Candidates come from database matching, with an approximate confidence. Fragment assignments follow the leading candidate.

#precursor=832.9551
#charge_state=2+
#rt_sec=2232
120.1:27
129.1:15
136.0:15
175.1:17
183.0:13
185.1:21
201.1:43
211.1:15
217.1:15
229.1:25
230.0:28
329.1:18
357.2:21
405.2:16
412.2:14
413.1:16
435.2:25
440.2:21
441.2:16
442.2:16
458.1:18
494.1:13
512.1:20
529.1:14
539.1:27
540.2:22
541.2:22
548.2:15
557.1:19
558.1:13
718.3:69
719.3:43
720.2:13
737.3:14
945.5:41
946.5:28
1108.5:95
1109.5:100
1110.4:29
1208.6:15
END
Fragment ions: 175.1 -> y1; 435.2 -> y3; 548.2 -> y4; 718.3 -> y6; 945.5 -> y8; 1108.5 -> y9; 229.1 -> b2; 458.1 -> b4; 557.1 -> b5; 720.2 -> b6; 211.1 -> b2-18; 539.1 -> b5-18; 201.1 -> a2; 529.1 -> a5; 120.1 -> immonium F; 136.0 -> immonium Y; 946.5 -> y8 13C
ID: EVDNVYNLGLILFR
Match probability: 0.99
Calculated mass: 1663.8934 Da
Explained intensity: 49%
Bond coverage: 8 of 13
Residues whose order the peaks leave open: E1-V2, D3-N4, N7-L8, G9-L10, L12-F13

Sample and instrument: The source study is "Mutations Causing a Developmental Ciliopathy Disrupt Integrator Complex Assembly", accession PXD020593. The study covers Drosophila melanogaster and Homo sapiens. The sample: strain: S2. Peptides were produced with trypsin as the protease. Data were collected on Orbitrap Fusion. Fragment m/z values are accurate only to about 0.5.